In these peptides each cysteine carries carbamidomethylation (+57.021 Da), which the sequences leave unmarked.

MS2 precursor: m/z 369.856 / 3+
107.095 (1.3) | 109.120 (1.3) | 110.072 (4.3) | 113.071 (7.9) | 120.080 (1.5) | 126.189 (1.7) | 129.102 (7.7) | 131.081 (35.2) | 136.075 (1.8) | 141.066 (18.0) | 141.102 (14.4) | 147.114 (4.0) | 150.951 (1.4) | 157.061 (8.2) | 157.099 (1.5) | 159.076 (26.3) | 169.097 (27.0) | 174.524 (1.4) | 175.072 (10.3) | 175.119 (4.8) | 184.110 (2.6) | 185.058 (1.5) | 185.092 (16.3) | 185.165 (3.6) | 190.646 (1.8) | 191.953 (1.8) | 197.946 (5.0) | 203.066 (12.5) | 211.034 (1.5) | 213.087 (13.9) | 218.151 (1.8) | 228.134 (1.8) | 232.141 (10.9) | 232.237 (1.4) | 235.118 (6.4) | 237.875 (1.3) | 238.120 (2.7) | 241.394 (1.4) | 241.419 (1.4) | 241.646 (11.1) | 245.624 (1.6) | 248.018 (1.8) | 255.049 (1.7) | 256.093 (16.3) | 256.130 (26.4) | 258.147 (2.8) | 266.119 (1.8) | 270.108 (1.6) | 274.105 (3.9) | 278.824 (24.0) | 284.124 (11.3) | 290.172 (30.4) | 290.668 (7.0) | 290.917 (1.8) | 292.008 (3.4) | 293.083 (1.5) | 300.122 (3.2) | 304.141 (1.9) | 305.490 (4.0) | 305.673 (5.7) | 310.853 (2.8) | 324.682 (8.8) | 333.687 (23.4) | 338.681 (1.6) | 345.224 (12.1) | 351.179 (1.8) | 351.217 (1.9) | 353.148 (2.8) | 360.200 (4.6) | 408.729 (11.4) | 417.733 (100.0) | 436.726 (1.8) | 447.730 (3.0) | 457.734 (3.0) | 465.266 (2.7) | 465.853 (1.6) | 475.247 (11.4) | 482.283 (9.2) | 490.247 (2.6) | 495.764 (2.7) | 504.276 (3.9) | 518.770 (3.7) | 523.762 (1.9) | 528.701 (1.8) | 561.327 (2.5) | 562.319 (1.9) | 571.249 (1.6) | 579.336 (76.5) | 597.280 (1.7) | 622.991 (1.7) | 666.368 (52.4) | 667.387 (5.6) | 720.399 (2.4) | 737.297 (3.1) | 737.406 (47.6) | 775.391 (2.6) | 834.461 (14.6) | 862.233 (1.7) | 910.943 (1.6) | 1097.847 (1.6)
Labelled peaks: y1 (175.12) | y2 (232.14) | y3 (345.22) | y4 (482.28) | y4++ (241.65) | y5 (579.34) | y5++ (290.17) | y6 (666.37) | y6++ (333.69) | y7 (737.41) | y8 (834.46) | y8++ (417.73) | y8+++ (278.82) | y9++ (475.25) | b2 (159.08) | b3 (274.11) | y6-H2O++ (324.68) | y7-H2O++ (360.20) | y8-H2O++ (408.73) | b2-H2O (141.07) | b3-H2O (256.09) | b4-H2O (353.15) | a2 (131.08) | PA-CO internal (141.10) | SP-CO internal (157.10) | PA internal (169.10) | SD-CO internal (175.07) | SP internal (185.09) | SD internal (203.07) | DP internal (213.09) | PH internal (235.12) | PAS-H2O internal (238.12) | PAS internal (256.13) | DPA internal (284.12) | SDP internal (300.12) | immonium H (110.07)
Hits: {"ASDPASPHIGR": 0.99}
Modified residues: none; Molecular formula: C46H74N16O16; Calculated monoisotopic mass: 1106.5469 Da; Share of listed intensity explained: 81%; Protein: Supervillin (SVIL, O95425); Stretches of unproven order: A1-S2

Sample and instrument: The origin of the sample is Homo sapiens. enzyme=trypsin. The fragments were produced by HCD.